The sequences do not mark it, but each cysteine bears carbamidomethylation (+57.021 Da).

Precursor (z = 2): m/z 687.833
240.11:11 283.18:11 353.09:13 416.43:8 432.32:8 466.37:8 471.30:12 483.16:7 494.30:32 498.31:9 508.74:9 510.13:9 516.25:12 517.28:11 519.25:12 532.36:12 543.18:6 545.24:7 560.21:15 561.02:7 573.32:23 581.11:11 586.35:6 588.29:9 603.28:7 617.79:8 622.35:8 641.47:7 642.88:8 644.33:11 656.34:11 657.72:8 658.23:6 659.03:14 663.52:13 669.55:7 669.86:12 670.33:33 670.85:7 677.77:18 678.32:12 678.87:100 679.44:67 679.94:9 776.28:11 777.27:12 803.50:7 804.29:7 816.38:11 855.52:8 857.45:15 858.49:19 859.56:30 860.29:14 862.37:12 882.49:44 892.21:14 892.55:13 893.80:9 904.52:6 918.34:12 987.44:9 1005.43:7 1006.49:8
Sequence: QQLLDNMDLER [0.99]
Modifications: none
Chemical formula: C56H95N17O21S
Explained intensity: 26%
Backbone bonds with an ion: 5 of 10
Taxon: Prymnesium parvum
Neutral mass: 1373.651 Da
Peak annotations: 532.36 = y4; 663.52 = y5; 777.27 = y6; 892.55 = y7; 1005.43 = y8; 483.16 = b4; 987.44 = y8-H2O; 494.30 = y8-H2O++; 240.11 = b2-NH3; 353.09 = b3-NH3; 466.37 = b4-NH3; 678.87 = parent-H2O++

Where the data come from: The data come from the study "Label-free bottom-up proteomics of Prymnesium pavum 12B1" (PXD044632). Organism(s): Prymnesium parvum. Digested with trypsin. Run on Orbitrap Fusion, fragmented with CID. Fragments were measured at unit resolution, so match them within 0.5 m/z.